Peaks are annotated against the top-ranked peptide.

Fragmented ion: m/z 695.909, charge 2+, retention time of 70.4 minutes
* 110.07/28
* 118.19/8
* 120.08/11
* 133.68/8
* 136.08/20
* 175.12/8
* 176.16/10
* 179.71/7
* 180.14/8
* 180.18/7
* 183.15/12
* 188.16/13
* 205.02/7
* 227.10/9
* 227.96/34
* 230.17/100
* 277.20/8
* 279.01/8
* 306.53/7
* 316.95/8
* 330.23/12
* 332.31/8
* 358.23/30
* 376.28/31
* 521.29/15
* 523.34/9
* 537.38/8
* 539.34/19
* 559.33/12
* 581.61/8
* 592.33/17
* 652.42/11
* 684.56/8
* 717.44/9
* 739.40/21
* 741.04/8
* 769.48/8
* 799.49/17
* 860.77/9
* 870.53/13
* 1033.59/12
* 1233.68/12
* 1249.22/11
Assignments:
ion	m/z
y1	376.28
y2	539.34
y3	652.42
y4	799.49
y5	870.53
y6	1033.59
b1	358.23
b2	521.29
b3	592.33
b4	739.40
a1	330.23
immonium F	120.08
immonium Y	136.08
intact tag	230.17
Proposed peptides:
1. (+229.16)-QYAFLYK(+229.16) - 99%
Mods: a TMT 6/10/11-plex tag on the N-terminus and a TMT 6/10/11-plex tag on K7
Chemical formula: C63[13C]8H105N11[15N]2O15
Calculated mass: 1389.8062 Da
Taxon: Drosophila melanogaster
Residues the ladder does not order: none

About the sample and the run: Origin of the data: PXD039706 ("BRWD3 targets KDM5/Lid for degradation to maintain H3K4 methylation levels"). The origin of the sample is Drosophila melanogaster. Sample details: material: embryos; time: 18-24 h after egg laying; extract: anti-HA immunoprecipitation; mixed conditions: BRWD3-HA IP and Oregon-R control IP, 3 replicates each. Proteins were digested with trypsin. Note that the data were acquired on Orbitrap Fusion with HCD fragmentation.